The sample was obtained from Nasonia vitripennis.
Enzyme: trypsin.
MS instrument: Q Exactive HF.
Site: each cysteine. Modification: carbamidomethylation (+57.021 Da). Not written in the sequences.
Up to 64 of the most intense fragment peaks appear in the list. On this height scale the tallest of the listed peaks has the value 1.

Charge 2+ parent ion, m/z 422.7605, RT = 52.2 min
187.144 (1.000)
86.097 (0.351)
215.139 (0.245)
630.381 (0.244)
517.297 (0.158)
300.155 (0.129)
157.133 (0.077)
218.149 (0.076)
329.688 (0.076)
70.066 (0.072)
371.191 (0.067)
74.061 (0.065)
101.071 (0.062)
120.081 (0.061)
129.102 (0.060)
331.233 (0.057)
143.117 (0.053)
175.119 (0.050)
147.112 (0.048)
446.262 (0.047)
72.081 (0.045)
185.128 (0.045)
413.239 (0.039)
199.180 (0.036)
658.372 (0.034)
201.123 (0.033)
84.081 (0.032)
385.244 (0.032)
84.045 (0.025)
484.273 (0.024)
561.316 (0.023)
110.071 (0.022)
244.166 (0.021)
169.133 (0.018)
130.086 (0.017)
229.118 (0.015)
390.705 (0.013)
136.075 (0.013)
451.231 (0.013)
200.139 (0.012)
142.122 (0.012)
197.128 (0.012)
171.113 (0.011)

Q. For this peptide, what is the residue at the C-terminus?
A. Residue: lysine (K).

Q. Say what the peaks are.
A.
a1+: 74.061
imm(K-NH3): 84.081
imm(L/I): 86.097
y1-H2O+: 129.102
y1-NH3+: 130.086
y1+: 147.112
int(IA-CO): 157.133
int(IA): 185.128
a2+: 187.144
b2-H2O+: 197.128
y2-H2O+: 200.139
y2-NH3+: 201.123
b2+: 215.139
y2+: 218.149
int(DL): 229.118
int(IAD): 300.155
y3+: 331.233
int(ADLA): 371.191
int(LIAD): 413.239
y4+: 446.262
y5+: 517.297
y6+: 630.381

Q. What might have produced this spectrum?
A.
1. TLIADLAK (prob. 99%)

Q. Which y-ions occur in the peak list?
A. y1, y2, y3, y4, y5 and y6.